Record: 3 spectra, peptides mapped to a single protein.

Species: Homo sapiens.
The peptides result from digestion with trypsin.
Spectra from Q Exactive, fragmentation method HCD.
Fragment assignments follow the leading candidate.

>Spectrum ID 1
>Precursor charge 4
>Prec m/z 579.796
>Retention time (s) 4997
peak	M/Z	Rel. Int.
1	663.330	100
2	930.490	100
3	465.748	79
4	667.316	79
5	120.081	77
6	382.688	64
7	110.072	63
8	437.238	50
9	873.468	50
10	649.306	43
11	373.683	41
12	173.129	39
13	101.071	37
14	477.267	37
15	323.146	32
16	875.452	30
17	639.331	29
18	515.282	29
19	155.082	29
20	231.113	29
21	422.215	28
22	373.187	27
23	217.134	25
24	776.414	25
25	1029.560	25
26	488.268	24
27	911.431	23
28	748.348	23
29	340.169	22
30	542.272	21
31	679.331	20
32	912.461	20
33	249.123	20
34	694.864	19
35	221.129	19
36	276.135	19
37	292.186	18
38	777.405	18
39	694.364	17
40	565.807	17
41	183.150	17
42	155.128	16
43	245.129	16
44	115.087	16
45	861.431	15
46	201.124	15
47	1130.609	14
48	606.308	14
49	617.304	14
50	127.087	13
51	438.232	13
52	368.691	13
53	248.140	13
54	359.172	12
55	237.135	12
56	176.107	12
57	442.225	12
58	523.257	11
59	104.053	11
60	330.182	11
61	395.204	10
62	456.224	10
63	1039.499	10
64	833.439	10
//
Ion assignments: 155.128 -> y(1) +K(+8), 292.186 -> y(2) +H, 477.267 -> y(5) +GGA, 606.308 -> y(6) +E, 663.330 -> y(7) +G, 776.414 -> y(8) +L, 873.468 -> y(9) +P, 437.238 -> y(9)²⁺, 930.490 -> y(10) +G, 465.748 -> y(10)²⁺, 1029.560 -> y(11) +V, 515.282 -> y(11)²⁺, 1130.609 -> y(12) +T, 565.807 -> y(12)²⁺, 323.146 -> b(3) +GQH, 422.215 -> b(4) +V, 667.316 -> b(7) +TGS, 382.688 -> b(8)²⁺ +P, 911.431 -> b(9) +F, 456.224 -> b(9)²⁺, 1039.499 -> b(10) +Q, 694.364 -> y(14)-H2O²⁺, 694.864 -> y(14)-NH3²⁺, 649.306 -> b(7)-H2O, 373.683 -> b(8)-H2O²⁺, 127.087 -> internal-GP-CO, 155.082 -> internal-GP, 173.129 -> internal-VT-CO, 201.124 -> internal-VT, 217.134 -> internal-PF-CO, 221.129 -> internal-FT-CO, 231.113 -> internal-FT-H2O, 237.135 -> internal-HV, 245.129 -> internal-PF, 248.140 -> internal-FQ-CO, 249.123 -> internal-FT, 276.135 -> internal-FQ, 373.187 -> internal-PFQ, 395.204 -> internal-HVTG, 101.071 -> Q immonium, 110.072 -> H immonium, 120.081 -> F immonium
Rank 1: GQHVTGSPFQFTVGPLGEGGAHK(+8), very high

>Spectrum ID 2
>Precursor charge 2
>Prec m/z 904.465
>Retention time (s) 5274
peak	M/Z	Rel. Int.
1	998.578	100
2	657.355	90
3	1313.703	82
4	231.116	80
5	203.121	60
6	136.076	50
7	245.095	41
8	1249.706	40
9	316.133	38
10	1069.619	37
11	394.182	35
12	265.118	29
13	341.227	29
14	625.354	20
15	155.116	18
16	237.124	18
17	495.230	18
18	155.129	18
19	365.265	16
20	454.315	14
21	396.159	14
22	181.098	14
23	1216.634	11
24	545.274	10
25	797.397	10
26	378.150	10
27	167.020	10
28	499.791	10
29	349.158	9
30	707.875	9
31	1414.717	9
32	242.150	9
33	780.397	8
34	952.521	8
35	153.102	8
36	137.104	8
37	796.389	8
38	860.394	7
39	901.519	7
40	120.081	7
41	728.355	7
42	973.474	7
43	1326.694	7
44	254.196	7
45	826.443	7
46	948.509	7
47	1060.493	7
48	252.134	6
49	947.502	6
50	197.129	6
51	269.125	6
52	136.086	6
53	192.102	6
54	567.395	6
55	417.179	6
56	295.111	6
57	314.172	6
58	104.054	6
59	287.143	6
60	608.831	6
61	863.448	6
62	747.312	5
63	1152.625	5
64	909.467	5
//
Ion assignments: 155.129 -> y(1) +K(+8), 254.196 -> y(2) +V, 341.227 -> y(3) +S, 454.315 -> y(4) +I, 567.395 -> y(5) +L, 901.519 -> y(8) +GNY, 998.578 -> y(9) +P, 499.791 -> y(9)²⁺, 1069.619 -> y(10) +A, 1216.634 -> y(11) +M(ox), 608.831 -> y(11)²⁺, 1313.703 -> y(12) +P, 657.355 -> y(12)²⁺, 707.875 -> y(13)²⁺ +T, 231.116 -> b(2) +VM, 394.182 -> b(3) +Y, 495.230 -> b(4) +T, 1249.706 -> y(12)-CH4SO, 625.354 -> y(12)-CH4SO²⁺, 780.397 -> y(14)-H2O²⁺, 203.121 -> a(2), 237.124 -> internal-YT-CO, 245.095 -> internal-PM(ox), 265.118 -> internal-YT, 269.125 -> internal-PGN, 295.111 -> internal-MY, 316.133 -> internal-PM(ox)A, 378.150 -> internal-MYT-H2O, 396.159 -> internal-MYT, 417.179 -> internal-TPM(ox)A, 545.274 -> internal-PGNYL, 104.054 -> M immonium, 136.076 -> Y immonium
Rank 1: VMYTPM(ox)APGNYLISVK(+8), very high

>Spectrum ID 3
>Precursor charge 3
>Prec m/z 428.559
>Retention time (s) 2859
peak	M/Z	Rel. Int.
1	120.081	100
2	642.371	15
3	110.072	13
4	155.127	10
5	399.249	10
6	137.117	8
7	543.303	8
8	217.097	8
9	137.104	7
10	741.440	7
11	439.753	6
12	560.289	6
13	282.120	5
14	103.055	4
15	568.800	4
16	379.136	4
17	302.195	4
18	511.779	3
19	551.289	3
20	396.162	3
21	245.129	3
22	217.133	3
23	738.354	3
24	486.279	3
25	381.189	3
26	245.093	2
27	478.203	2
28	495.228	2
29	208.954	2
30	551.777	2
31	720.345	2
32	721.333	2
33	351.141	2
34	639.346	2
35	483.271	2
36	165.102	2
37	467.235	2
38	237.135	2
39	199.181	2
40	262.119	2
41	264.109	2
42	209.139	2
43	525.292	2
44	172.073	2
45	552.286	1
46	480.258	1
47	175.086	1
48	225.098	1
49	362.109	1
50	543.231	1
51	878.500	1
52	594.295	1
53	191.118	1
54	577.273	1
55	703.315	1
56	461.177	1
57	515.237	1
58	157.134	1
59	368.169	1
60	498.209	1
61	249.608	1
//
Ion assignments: 155.127 -> y(1) +K(+8), 302.195 -> y(2) +F, 399.249 -> y(3) +P, 486.279 -> y(4) +S, 543.303 -> y(5) +G, 642.371 -> y(6) +V, 741.440 -> y(7) +V, 878.500 -> y(8) +H, 439.753 -> y(8)²⁺, 483.271 -> y(9)²⁺ +S, 511.779 -> y(10)²⁺ +G, 568.800 -> y(11)²⁺ +N, 262.119 -> b(2) +FN, 543.231 -> b(5) +GSH, 137.117 -> y(1)-H2O, 525.292 -> y(5)-H2O, 560.289 -> y(11)-NH3²⁺, 245.093 -> b(2)-NH3, 515.237 -> a(5), 172.073 -> internal-NG, 209.139 -> internal-HV-CO, 217.133 -> internal-PF-CO, 225.098 -> internal-SH, 237.135 -> internal-HV, 245.129 -> internal-PF, 264.109 -> internal-GSH-H2O, 282.120 -> internal-GSH, 381.189 -> internal-GSHV, 396.162 -> internal-NGSH, 110.072 -> H immonium, 120.081 -> F immonium
Rank 1: FNGSHVVGSPFK(+8), very high

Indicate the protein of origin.
Filamin-B (FLNB, O75369).